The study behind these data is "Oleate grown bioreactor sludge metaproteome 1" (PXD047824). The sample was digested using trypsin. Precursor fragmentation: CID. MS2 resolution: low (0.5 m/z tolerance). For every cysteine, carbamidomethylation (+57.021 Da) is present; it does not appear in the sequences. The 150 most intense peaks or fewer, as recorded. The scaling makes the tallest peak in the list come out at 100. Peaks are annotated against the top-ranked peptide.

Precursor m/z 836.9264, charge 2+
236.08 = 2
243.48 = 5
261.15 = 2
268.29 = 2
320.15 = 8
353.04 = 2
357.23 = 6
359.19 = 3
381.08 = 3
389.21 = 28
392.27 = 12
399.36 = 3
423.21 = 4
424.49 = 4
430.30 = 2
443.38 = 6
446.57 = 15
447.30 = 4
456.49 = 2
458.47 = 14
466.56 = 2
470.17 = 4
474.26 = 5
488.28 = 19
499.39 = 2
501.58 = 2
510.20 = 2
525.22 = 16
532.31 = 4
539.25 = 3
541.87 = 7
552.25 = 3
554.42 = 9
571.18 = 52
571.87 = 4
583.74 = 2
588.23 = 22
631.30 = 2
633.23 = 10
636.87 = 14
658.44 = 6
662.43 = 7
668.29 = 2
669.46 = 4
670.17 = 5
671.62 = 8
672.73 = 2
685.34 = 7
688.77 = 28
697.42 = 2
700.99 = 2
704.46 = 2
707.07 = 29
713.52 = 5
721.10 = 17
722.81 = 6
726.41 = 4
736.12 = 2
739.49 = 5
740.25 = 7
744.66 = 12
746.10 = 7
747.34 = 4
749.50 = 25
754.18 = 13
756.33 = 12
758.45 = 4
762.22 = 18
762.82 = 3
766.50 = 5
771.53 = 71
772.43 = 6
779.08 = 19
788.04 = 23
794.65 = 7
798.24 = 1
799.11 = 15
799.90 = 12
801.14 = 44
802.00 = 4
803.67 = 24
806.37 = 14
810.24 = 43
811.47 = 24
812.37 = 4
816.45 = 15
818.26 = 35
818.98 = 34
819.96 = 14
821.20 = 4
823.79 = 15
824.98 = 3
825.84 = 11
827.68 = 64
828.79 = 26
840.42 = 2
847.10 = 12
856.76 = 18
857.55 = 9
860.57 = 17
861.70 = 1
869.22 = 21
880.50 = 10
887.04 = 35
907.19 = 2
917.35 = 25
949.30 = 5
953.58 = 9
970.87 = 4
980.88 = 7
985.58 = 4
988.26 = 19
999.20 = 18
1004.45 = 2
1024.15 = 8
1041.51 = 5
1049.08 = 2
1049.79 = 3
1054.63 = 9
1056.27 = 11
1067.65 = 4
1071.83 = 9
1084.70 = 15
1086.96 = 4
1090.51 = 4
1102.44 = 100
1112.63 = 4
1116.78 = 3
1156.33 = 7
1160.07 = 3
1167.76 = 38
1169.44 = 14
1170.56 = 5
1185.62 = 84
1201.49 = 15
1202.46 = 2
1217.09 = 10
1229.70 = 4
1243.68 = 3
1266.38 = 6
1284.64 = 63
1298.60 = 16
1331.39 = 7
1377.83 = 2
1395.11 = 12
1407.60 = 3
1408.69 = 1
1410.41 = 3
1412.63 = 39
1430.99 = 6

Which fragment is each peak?
1102.44 -> y_11; 1185.62 -> b_11; 827.68 -> parent-H2O^2; 1284.64 -> b_12; 571.18 -> b_5; 1412.63 -> b_14; 389.21 -> y_4; 917.35 -> y_9; 988.26 -> y_10; 488.28 -> y_5; 1298.60 -> y_13-NH3; 816.45 -> y_8; 1201.49 -> y_12; 756.33 -> b_7; 685.34 -> b_6; 470.17 -> y_5-H2O; 985.58 -> b_9; 261.15 -> y_2; 840.42 -> b_8-NH3; 1202.46 -> y_12+i

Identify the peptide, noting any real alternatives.
EIDNVNATQTVVGAEL
Confidence: 99%

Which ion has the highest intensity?
At m/z 1102.44 the ion is y_11, which denotes the last 11 residues (NATQTVVGAEL), charge 1+.

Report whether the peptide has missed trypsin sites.
Zero missed sites.

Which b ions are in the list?
b5, b6, b7, b9, b11, b12 and b14.

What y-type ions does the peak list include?
y2, y4, y5, y8, y9, y10, y11 and y12.